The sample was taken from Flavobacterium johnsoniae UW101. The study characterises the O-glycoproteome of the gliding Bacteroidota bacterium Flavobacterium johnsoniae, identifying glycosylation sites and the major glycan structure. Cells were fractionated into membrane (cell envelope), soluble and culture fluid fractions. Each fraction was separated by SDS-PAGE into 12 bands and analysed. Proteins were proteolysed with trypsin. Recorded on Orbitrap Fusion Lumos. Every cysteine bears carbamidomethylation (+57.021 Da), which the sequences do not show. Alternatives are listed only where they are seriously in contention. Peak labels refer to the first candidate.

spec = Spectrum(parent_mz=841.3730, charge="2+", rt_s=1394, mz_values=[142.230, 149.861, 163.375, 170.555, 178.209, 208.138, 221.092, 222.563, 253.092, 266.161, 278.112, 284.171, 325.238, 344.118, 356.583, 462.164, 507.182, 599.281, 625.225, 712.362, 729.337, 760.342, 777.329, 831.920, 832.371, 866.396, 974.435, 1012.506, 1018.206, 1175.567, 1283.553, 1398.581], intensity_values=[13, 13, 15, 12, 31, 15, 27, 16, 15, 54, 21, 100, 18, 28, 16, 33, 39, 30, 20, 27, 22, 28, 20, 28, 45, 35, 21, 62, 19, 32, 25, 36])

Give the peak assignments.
[(284.171, "y_2"), (599.281, "y_5"), (712.362, "y_6"), (1012.506, "y_9"), (1175.567, "y_10"), (221.092, "b_2"), (278.112, "b_3"), (507.182, "b_5"), (1283.553, "b_12"), (1398.581, "b_13"), (266.161, "y_2-18"), (832.371, "precursor-18^2"), (253.092, "internal-DH"), (344.118, "internal-GGND")]

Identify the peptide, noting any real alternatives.
YGGNDYGDKLAEDHK
Probability: 99%

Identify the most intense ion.
The ion y_2 accounts for m/z 284.171: the last 2 residues (HK), charge 1+.

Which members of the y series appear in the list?
y2, y5, y6, y9 and y10.